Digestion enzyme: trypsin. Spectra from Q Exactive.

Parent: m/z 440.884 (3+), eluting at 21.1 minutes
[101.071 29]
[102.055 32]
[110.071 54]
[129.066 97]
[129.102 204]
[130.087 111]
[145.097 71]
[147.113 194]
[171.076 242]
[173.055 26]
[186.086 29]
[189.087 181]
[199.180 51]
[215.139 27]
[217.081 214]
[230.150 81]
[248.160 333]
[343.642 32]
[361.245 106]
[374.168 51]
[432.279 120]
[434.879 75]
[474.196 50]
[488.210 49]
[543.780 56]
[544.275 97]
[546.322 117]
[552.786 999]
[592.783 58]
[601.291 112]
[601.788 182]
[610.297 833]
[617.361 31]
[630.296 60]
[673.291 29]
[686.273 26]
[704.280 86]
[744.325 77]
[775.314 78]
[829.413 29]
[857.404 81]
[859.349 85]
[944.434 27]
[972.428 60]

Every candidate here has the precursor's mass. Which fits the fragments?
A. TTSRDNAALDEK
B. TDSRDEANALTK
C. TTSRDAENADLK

B, i.e. TDSRDEANALTK. b and y ion matches: 2 for A, 11 for B and 2 for C.

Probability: 0.99
Assignments:
102.055 → imm. E
129.102 → y1-H2O
130.087 → y1-NH3
147.113 → y1
186.086 → AN internal
189.087 → a2
215.139 → LT internal
217.081 → b2
230.150 → y2-H2O
248.160 → y2
343.642 → b6-H2O(2+)
361.245 → y3
432.279 → y4
434.879 → precursor-H2O(3+)
474.196 → DSRD internal
488.210 → SRDE internal
543.780 → y10-H2O(2+)
544.275 → y10-NH3(2+)
546.322 → y5
552.786 → y10(2+)
601.291 → y11-H2O(2+)
601.788 → y11-NH3(2+)
610.297 → y11(2+)
617.361 → y6
686.273 → b6-H2O
704.280 → b6
775.314 → b7